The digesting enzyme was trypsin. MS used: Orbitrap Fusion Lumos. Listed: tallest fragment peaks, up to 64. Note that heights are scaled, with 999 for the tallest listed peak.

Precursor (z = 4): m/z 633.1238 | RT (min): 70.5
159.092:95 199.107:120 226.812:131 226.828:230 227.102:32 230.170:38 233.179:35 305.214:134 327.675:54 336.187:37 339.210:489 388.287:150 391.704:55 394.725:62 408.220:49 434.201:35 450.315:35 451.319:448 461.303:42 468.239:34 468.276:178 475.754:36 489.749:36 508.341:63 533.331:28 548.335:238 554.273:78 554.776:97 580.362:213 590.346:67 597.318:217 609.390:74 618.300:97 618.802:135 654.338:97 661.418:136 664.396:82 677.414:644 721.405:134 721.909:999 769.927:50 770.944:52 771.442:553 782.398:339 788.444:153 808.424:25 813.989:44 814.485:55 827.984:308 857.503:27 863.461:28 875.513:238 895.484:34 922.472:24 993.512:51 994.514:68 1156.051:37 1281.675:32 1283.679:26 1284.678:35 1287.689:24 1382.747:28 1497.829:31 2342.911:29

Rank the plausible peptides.
(+304.21)-YEGQIK(+304.21)DVLPTPEK(+304.21)
Probability: 0.99

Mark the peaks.
y1 = 451.319 | y2 = 580.362 | y3 = 677.414 | y3++ = 339.210 | y5 = 875.513 | b1 = 468.276 | b2 = 597.318 | b3 = 654.338 | b4 = 782.398 | b5 = 895.484 | b6++ = 664.396 | b7++ = 721.909 | b8++ = 771.442 | b9++ = 827.984 | y5-H2O = 857.503 | int. PT = 199.107 | int. PE = 227.102 | int. K(+304.21)D = 548.335 | int. IK(+304.21)D = 661.418 | intact tag = 305.214

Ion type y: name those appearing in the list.
y1, y2, y3 and y5.

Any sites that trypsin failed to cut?
Number missed: 1, directly after K6.

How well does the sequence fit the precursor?
m/z calculated: 633.1241. Resulting error: -0.4 ppm.